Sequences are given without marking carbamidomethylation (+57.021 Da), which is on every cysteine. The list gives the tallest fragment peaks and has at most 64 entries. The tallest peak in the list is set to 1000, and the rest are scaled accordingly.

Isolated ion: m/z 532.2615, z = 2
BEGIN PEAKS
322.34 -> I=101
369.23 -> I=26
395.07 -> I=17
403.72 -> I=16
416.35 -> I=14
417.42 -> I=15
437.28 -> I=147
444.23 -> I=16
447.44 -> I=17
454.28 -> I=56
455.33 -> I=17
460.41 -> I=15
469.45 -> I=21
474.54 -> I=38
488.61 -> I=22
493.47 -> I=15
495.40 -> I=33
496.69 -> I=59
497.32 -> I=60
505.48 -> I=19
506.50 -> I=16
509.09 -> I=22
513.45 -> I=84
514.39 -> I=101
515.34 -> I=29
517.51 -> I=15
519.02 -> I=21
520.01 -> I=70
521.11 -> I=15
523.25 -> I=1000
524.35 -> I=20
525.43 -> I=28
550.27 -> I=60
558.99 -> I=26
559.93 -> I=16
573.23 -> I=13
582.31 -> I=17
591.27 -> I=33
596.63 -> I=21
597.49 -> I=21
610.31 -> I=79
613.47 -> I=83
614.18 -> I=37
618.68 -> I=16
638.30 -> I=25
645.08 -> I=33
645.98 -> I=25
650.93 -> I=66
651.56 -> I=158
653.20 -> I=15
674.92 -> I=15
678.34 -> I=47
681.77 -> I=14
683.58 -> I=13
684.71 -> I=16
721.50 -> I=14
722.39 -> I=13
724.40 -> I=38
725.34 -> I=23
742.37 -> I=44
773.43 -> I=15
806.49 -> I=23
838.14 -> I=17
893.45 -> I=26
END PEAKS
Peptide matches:
1) QEQQIDFR	near certain, 99%
Mods: none; Molecular formula: C45H70N14O16; Calculated monoisotopic mass: 1062.5094 Da; Precursor mass error: -0.9 ppm; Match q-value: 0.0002; Observed mass: 1062.508 Da
Peak annotations:
BEGIN PEAKS
322.34 -> I=101 = y2
369.23 -> I=26 = b3-NH3
395.07 -> I=17 = ?
403.72 -> I=16 = ?
416.35 -> I=14 = ?
417.42 -> I=15 = ?
437.28 -> I=147 = y3
444.23 -> I=16 = ?
447.44 -> I=17 = ?
454.28 -> I=56 = ?
455.33 -> I=17 = ?
460.41 -> I=15 = ?
469.45 -> I=21 = ?
474.54 -> I=38 = ?
488.61 -> I=22 = ?
493.47 -> I=15 = ?
495.40 -> I=33 = ?
496.69 -> I=59 = ?
497.32 -> I=60 = b4-NH3
505.48 -> I=19 = ?
506.50 -> I=16 = ?
509.09 -> I=22 = ?
513.45 -> I=84 = ?
514.39 -> I=101 = b4
515.34 -> I=29 = b4 iso1
517.51 -> I=15 = ?
519.02 -> I=21 = ?
520.01 -> I=70 = ?
521.11 -> I=15 = ?
523.25 -> I=1000 = prec-H2O++
524.35 -> I=20 = ?
525.43 -> I=28 = ?
550.27 -> I=60 = y4
558.99 -> I=26 = ?
559.93 -> I=16 = ?
573.23 -> I=13 = ?
582.31 -> I=17 = ?
591.27 -> I=33 = ?
596.63 -> I=21 = ?
597.49 -> I=21 = ?
610.31 -> I=79 = b5-NH3
613.47 -> I=83 = ?
614.18 -> I=37 = ?
618.68 -> I=16 = ?
638.30 -> I=25 = ?
645.08 -> I=33 = ?
645.98 -> I=25 = ?
650.93 -> I=66 = ?
651.56 -> I=158 = ?
653.20 -> I=15 = ?
674.92 -> I=15 = ?
678.34 -> I=47 = y5
681.77 -> I=14 = ?
683.58 -> I=13 = ?
684.71 -> I=16 = ?
721.50 -> I=14 = ?
722.39 -> I=13 = ?
724.40 -> I=38 = b6-H2O
725.34 -> I=23 = ?
742.37 -> I=44 = b6
773.43 -> I=15 = ?
806.49 -> I=23 = y6
838.14 -> I=17 = ?
893.45 -> I=26 = ?
END PEAKS

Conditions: The biological material was derived from Magallana gigas. Gill mitochondria isolated; total proteins separated by 1D PAGE and in-gel trypsin digested (LTQ Orbitrap Classic), or phosphoproteins enriched with Pro-Q Diamond, short 1D PAGE cleanup, in-gel digestion, StageTips; C18 nanoLC, data-dependent CID MS/MS on LTQ Orbitrap Velos. Conditions of this sample: material: gill mitochondria; extract: phosphoprotein-enriched mitochondrial proteins. The enzyme used for digestion was trypsin. MS2 resolution: low (0.5 m/z tolerance).